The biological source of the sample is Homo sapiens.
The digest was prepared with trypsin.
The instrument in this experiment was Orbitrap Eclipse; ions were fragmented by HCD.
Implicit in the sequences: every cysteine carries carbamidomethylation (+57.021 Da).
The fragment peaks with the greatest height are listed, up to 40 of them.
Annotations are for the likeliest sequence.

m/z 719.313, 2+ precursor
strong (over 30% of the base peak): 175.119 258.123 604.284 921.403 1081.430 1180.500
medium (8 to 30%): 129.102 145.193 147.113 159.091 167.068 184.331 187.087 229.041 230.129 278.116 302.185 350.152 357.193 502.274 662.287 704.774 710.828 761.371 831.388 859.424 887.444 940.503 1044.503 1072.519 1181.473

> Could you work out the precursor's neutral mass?
Evaluating 2 × (m/z − 1.00728) gives 1436.611 Da.

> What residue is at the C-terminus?
Arginine, i.e. R.

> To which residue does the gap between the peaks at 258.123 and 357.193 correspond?
The gap comes to 99.070. The residue that fits is valine (V), residue mass 99.068.

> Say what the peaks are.
159.091 (immonium W), 175.119 (y1), 230.129 (a2), 258.123 (b2), 357.193 (b3), 502.274 (y4), 761.371 (y6), 921.403 (y7), 1081.430 (y8), 1180.500 (y9)

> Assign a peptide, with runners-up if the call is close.
AWVCCVCQQAR
Estimated probability: 99%
Close rivals: none in contention

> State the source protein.
Rab effector MyRIP (MYRIP, Q8NFW9), residues 101 to 111.